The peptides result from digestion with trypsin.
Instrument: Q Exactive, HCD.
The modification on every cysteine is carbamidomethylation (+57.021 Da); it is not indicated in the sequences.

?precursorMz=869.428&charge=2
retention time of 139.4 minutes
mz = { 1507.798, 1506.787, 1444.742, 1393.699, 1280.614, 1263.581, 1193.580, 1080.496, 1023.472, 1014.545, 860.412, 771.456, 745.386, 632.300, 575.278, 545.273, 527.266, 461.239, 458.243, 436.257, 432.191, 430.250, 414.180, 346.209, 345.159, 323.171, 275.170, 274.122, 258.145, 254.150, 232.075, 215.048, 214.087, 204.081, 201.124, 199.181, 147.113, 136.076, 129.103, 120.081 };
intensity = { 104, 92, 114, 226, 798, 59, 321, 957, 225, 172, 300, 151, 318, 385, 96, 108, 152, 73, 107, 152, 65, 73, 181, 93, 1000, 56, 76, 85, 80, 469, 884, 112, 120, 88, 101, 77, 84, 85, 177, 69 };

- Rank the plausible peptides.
  ACLISLGYDIGNDAQK (prob. 0.99)

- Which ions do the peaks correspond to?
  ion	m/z
y1-H2O+	129.103
Y immonium	136.076
y1+	147.113
int. IS	201.124
a2+	204.081
b2+	232.075
y2-NH3+	258.145
int. CL	274.122
y2+	275.170
b3+	345.159
y3+	346.209
a4+	430.250
b4+	458.243
y4+	461.239
b5-H2O+	527.266
b5+	545.273
y5+	575.278
y6+	632.300
y7+	745.386
y8+	860.412
y9+	1023.472
y10+	1080.496
y11+	1193.580
y12-NH3+	1263.581
y12+	1280.614
y13+	1393.699
y14+	1506.787
y14+ iso1	1507.798

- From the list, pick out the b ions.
  b2, b3, b4 and b5.

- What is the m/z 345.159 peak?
  For m/z 345.159, the assignment is b3+: the first 3 residues (ACL), charge 1+.